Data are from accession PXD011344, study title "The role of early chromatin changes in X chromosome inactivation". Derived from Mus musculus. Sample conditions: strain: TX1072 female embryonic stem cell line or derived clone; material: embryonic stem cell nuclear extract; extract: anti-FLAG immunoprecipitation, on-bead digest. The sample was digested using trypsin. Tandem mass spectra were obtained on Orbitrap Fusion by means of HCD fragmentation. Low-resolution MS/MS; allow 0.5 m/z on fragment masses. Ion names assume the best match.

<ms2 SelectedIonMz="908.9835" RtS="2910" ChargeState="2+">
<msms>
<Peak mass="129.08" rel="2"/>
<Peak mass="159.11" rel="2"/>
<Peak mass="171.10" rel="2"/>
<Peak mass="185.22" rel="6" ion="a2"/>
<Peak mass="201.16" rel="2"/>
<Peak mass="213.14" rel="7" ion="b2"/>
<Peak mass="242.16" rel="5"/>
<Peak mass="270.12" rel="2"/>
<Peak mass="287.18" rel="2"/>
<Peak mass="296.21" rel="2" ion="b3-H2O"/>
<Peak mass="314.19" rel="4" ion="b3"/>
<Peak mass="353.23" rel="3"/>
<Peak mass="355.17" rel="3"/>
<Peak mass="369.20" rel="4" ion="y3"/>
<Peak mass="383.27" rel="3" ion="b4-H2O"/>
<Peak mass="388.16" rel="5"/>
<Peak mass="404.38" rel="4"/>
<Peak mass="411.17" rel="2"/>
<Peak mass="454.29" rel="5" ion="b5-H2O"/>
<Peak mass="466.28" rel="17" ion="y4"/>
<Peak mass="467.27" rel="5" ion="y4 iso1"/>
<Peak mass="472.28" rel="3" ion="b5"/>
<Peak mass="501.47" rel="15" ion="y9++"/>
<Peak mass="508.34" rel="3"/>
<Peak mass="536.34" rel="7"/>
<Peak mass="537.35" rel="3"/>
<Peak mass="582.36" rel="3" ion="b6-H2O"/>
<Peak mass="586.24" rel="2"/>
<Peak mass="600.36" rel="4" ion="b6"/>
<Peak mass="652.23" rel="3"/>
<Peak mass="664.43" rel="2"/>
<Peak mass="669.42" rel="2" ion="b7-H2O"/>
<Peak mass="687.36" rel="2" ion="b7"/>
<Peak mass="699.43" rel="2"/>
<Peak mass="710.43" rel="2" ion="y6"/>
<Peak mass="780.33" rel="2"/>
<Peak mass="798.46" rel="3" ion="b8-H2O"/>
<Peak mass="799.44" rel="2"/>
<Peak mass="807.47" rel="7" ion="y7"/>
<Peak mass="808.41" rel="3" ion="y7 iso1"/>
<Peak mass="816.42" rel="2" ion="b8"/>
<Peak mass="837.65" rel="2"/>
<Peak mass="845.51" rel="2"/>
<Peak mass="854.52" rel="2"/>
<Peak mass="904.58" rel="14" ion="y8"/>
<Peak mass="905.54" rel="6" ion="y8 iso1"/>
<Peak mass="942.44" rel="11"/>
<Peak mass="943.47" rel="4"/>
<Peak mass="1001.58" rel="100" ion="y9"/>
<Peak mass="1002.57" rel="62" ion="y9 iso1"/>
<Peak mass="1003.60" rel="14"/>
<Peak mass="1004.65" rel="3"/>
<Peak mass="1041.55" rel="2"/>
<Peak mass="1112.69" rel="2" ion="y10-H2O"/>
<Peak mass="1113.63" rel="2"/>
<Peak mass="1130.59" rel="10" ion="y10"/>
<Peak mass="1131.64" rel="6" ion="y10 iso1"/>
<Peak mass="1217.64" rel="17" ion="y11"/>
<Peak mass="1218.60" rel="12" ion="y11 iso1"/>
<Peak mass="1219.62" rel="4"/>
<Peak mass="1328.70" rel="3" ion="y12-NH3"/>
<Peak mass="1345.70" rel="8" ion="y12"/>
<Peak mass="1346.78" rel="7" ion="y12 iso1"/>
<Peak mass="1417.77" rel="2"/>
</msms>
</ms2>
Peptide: LVTSAQSEPPPPFPPPR
P(correct): 99%
Backbone bonds with an ion: 11 of 16
From protein: Inactive tyrosine-protein kinase PEAK1 (Peak1, Q69Z38)
Protein positions: 857-873
Measured neutral mass: 1815.952 Da